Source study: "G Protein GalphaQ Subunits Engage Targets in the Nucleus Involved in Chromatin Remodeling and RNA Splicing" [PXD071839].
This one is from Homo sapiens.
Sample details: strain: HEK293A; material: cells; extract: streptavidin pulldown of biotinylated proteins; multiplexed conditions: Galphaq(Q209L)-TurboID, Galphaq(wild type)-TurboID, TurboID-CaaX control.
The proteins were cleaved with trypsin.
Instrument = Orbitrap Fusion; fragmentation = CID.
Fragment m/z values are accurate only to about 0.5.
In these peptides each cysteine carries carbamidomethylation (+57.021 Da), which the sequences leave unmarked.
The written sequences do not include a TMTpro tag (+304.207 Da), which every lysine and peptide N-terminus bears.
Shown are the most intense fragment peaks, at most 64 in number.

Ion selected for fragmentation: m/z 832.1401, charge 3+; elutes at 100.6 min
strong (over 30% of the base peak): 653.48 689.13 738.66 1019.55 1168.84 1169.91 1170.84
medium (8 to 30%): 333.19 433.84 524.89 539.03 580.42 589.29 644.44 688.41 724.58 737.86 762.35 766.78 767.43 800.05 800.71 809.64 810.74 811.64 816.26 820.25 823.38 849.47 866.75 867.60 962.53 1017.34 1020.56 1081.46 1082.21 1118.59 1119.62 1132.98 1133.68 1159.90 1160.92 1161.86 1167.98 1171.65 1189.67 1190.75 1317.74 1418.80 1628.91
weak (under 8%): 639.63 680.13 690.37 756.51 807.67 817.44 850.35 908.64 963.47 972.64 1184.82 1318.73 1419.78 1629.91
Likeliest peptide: KEPLTQAVGLSTQAEGTR - high, 99%
Elemental formula: C95[13C]14H186N26[15N]4O35; Calculated mass: 2493.4048 Da; Explained intensity: 52%; Cleavages seen: 12 of 17; Protein: Nucleoporin NUP188 (NUP188, Q5SRE5); Organism: Homo sapiens; Neutral mass: 2493.398 Da; Order not shown by the fragments: K1-E2, P3-L4, T12-A14, G16-T17
Matched peaks: 689.13 b7^2 | 738.66 b8^2 | 1019.55 y10 | 653.48 b6^2 | 849.47 y8 | 767.43 b9^2 | 1020.56 y10 isotope | 823.38 b10^2 | 1118.59 y11 | 539.03 b4^2 | 433.84 b2^2 | 1189.67 y12 | 962.53 y9 | 1160.92 b17^2 | 1317.74 y13 | 1119.62 y11 isotope | 1418.80 y14 | 762.35 y7 | 1190.75 y12 isotope | 1081.46 b15^2 | 1628.91 y16 | 1017.34 b14^2 | 333.19 y3 | 1419.78 y14 isotope | 1629.91 y16 isotope | 850.35 y8 isotope | 1318.73 y13 isotope | 972.64 b13-18^2 | 908.64 b12-18^2 | 963.47 y9 isotope